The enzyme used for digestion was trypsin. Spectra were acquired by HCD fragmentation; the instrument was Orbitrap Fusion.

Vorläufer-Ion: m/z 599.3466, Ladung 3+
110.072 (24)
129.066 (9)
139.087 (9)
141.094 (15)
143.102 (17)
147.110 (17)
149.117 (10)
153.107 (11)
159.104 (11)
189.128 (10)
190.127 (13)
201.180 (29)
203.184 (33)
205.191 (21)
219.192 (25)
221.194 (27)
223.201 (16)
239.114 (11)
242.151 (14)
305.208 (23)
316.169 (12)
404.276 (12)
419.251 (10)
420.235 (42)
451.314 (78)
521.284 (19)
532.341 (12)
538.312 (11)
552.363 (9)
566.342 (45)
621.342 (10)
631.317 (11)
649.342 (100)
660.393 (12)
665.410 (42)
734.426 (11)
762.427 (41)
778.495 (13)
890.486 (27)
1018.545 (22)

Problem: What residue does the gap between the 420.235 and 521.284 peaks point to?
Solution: The gap is 101.049, which matches threonine (T), residue mass 101.048.

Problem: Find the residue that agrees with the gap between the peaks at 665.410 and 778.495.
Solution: A residue mass of 113.084, that of leucine or isoleucine (L/I), matches the observed gap of 113.085.

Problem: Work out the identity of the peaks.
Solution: 451.314 [y1 +K(+304.21)]; 566.342 [y2 +D]; 665.410 [y3 +V]; 778.495 [y4 +I]; 420.235 [b1 +(+304.21)-D]; 521.284 [b2 +T]; 649.342 [b3 +Q]; 762.427 [b4 +L]; 890.486 [b5 +Q]; 1018.545 [b6 +Q]; 621.342 [a3]; 734.426 [a4]; 242.151 [internal QL]

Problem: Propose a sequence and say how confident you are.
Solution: (+304.21)-DTQLQQIVDK(+304.21)
Confidence in the match: 99%